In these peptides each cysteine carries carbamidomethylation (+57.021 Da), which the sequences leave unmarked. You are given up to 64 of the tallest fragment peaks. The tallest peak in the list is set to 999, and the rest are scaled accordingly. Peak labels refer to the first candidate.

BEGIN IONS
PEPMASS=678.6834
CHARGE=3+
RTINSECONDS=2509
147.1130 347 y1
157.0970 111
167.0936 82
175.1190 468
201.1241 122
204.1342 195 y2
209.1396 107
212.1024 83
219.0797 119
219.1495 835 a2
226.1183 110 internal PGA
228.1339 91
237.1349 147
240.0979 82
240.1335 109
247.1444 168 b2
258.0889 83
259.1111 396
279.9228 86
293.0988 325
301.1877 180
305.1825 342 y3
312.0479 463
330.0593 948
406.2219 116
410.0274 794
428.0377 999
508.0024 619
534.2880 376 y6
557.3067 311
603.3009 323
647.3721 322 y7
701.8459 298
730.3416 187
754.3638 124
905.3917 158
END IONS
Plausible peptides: {"FVQEKPGAECQLLGTATGK": "probable"}
Monoisotopic mass: 2033.0252 Da; Mass error: +1.6 ppm; Bond coverage: 6 of 18; Order not shown by the fragments: F1-V2, Q3-L12, G14-A16

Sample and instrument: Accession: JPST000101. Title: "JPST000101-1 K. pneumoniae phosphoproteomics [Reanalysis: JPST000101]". The sample was taken from Klebsiella pneumoniae. The protease used was trypsin. Instrument | TripleTOF 5600.